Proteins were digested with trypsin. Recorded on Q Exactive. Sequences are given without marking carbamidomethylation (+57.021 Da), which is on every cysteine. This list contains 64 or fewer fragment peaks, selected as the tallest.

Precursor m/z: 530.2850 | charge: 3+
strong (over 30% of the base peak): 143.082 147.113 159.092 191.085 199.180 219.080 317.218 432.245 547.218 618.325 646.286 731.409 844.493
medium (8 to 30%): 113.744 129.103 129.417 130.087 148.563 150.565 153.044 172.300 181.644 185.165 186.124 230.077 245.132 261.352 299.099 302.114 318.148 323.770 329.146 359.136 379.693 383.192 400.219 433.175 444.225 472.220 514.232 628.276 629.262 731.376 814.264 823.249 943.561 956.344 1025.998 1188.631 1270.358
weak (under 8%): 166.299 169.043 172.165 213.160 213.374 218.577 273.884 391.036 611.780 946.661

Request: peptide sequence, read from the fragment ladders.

Taking the precursor at m/z 530.2850 with its charge of 3+, we get a neutral mass of 1587.833 Da.

Reading the y ions from the C-terminus, with water plus a proton (19.018) as the start:
y1 147.113: +128.095 = K
y3 317.218: +170.105 = possibly A + V, or G + L/I (order not shown)
y4 432.245: +115.027 = D
y5 618.325: +186.080 = W
y6 731.409: +113.084 = L/I
y7 844.493: +113.084 = L/I
y8 943.561: +99.068 = V
Subtract the last y ion from the whole peptide (MH+): 645.28 = unidentified residues

The b series is read from the N-terminus and starts from a proton (1.007):
b2 219.080: +218.073 = possibly A + M(+15.99), or M + S (order not shown)
b3 318.148: +99.068 = V
b4 433.175: +115.027 = D
b5 547.218: +114.043 = N
b6 646.286: +99.068 = V

These singly charged ions give only part of the sequence: {218.073}VDNVVLLWD{170.105}K. Any L could be I.

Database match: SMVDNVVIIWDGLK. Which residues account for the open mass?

Gap 218.073 -> SM (218.073)
Gap 170.105 -> GL (170.106)
The peptide's calculated mass is 1587.833 Da.

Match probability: 99%
Fragment assignments:
147.113,y1
317.218,y3
432.245,y4
618.325,y5
731.409,y6
844.493,y7
943.561,y8
219.080,b2
318.148,b3
433.175,b4
547.218,b5
646.286,b6
129.103,y1-H2O
130.087,y1-NH3
628.276,b6-H2O
629.262,b6-NH3
191.085,a2
185.165,int. VI-CO
213.160,int. VI
230.077,int. DN
302.114,int. WD
329.146,int. VDN
359.136,int. WDG
472.220,int. IWDG
159.092,Imm-W